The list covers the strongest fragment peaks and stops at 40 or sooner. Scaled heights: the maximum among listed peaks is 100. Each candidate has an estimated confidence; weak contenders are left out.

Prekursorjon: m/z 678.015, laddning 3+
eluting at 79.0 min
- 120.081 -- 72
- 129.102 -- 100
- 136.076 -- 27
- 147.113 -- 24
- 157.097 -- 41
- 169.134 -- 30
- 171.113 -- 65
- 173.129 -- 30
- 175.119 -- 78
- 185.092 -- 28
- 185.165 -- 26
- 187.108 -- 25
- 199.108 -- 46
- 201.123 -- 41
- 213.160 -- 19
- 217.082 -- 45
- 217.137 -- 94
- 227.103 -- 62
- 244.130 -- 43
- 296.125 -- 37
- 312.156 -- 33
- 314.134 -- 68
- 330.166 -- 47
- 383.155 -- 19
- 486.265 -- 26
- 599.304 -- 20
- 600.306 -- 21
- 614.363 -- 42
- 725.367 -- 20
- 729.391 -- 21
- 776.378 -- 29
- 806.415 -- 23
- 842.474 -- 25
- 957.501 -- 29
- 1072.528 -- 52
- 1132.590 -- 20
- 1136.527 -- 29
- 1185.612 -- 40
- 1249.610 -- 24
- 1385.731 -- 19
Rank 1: IGVSPESLLDDLDKM(+15.99)LDR (prob. 90%)
Modified residues: oxidation on M15
Monoisotopic mass: 2031.0194 Da
Cleavages seen: 5 of 17
From protein: Chaperone protein ClpB (clpB, Q73K92)
Location: 53-70
Organism: Treponema denticola
Precursor neutral mass: 2031.023 Da
Order not shown by the fragments: I1-G2, V3-E6, S7-L8, D10-D17
Fragment ions:
  175.119 y1
  1136.527 y9
  1249.610 y10
  725.367 y12++
  171.113 b2
  486.265 y4-CH4SO
  614.363 y5-CH4SO
  729.391 y6-CH4SO
  842.474 y7-CH4SO
  957.501 y8-CH4SO
  1072.528 y9-CH4SO
  1185.612 y10-CH4SO
  1385.731 y12-CH4SO

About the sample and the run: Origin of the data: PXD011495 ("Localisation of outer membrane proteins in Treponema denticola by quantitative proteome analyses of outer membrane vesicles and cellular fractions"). Sample source (organism): Treponema denticola ATCC 35405. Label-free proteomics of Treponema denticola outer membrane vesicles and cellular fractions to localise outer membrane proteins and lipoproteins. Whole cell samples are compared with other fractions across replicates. Sample details: strain: ATCC 35405. Enzyme: trypsin. Setup: Q Exactive, HCD.